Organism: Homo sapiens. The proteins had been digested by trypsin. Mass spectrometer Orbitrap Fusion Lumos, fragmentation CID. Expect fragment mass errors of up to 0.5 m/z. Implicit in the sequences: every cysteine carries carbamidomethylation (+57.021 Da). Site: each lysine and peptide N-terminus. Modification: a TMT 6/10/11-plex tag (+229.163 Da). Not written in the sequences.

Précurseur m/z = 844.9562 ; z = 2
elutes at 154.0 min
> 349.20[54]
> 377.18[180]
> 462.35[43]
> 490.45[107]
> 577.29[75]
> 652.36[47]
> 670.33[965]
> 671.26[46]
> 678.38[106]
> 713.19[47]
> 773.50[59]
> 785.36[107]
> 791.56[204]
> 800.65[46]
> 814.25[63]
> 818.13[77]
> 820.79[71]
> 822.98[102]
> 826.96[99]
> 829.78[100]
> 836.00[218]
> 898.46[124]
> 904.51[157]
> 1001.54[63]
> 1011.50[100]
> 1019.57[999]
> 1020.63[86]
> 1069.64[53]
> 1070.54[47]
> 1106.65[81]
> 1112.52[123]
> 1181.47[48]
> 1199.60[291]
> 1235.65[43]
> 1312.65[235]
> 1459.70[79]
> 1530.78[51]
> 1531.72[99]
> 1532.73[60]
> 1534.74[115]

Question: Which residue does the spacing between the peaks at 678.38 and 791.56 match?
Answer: Between the peaks lies a gap of 113.18, matching leucine or isoleucine (L/I), for which the residue mass is 113.08.

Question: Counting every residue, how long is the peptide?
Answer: Its length is 13 residues.

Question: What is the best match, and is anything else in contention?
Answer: FLSTLLDSFSSSR
Conf.: 99%

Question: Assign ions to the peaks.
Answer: 670.33 (y(6)); 785.36 (y(7)); 898.46 (y(8)); 1011.50 (y(9)); 1112.52 (y(10)); 1199.60 (y(11)); 1312.65 (y(12)); 377.18 (b(1)); 490.45 (b(2)); 577.29 (b(3)); 678.38 (b(4)); 791.56 (b(5)); 904.51 (b(6)); 1019.57 (b(7)); 1106.65 (b(8)); 652.36 (y(6)-H2O); 1181.47 (y(11)-H2O); 773.50 (b(5)-H2O); 1001.54 (b(7)-H2O); 1235.65 (b(9)-H2O); 462.35 (a(2)); 836.00 (prec-H2O++); 671.26 (y(6) isotope); 1020.63 (b(7) isotope)

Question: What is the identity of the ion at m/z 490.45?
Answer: m/z 490.45, ion b(2), the first 2 residues (FL), charge 1+.

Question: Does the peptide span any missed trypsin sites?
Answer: None present.

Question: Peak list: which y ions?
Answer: y6, y7, y8, y9, y10, y11 and y12.

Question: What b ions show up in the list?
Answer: b1, b2, b3, b4, b5, b6, b7 and b8.